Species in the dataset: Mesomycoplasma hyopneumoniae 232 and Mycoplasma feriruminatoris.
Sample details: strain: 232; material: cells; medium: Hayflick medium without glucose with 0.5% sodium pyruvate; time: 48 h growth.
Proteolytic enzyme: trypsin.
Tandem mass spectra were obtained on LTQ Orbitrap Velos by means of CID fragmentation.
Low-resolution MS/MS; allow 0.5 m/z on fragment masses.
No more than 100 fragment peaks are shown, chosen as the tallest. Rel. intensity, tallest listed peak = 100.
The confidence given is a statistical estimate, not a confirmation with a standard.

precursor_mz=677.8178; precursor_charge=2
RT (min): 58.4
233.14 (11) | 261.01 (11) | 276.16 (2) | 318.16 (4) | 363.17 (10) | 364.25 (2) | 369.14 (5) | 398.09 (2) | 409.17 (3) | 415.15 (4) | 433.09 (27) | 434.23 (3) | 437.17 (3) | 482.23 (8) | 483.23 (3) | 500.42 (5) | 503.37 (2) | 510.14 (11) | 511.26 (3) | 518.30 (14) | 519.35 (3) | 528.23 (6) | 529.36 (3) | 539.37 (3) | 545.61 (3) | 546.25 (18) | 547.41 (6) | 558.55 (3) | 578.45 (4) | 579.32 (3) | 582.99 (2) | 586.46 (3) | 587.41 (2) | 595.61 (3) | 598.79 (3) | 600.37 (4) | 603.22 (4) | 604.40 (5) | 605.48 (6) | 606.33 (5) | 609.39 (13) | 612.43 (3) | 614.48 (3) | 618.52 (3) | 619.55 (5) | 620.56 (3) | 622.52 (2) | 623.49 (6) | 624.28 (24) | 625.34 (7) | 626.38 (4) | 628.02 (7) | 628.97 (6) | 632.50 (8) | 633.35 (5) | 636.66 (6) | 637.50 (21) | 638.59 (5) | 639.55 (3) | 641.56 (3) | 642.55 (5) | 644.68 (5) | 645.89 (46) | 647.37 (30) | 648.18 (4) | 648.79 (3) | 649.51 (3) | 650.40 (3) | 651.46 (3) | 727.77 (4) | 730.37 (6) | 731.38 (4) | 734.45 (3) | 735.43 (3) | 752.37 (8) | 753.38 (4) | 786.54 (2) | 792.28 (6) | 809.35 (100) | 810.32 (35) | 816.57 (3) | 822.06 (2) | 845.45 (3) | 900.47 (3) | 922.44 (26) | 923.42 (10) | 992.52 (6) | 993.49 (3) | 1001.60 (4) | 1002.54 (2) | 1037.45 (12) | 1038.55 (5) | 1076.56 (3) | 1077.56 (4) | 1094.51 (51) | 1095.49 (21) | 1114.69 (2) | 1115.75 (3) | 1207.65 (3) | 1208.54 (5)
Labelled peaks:
- 276.16: y2+
- 363.17: y3+
- 510.14: y4+
- 624.28: y5+
- 752.37: y6+
- 809.35: y7+
- 922.44: y8+
- 1037.45: y9+
- 1094.51: y10+
- 1207.65: y11+
- 261.01: b2+
- 318.16: b3+
- 433.09: b4+
- 546.25: b5+
- 603.22: b6+
- 845.45: b8+
- 992.52: b9+
- 1208.54: b11+
- 792.28: y7-NH3+
- 1076.56: y10-H2O+
- 415.15: b4-H2O+
- 528.23: b5-H2O+
- 233.14: a2+
- 518.30: a5+
- 364.25: y3+ isotope
- 434.23: b4+ isotope
- 511.26: y4+ isotope
- 547.41: b5+ isotope
- 625.34: y5+ isotope
- 753.38: y6+ isotope
- 810.32: y7+ isotope
- 923.42: y8+ isotope
- 993.49: b9+ isotope
- 1038.55: y9+ isotope
- 1095.49: y10+ isotope
Assignment: M[Oxidation]LGDIGQNFSEK
Probability: 99%
Chemical formula: C57H91N15O21S
Theoretical neutral mass: 1353.6235 Da
Matched intensity: 58%
Bonds covered: 11 of 11
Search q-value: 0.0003
Protein match: Uncharacterized protein (mhp107, Q601U4)
Protein positions: 300-311
Order not shown by the fragments: none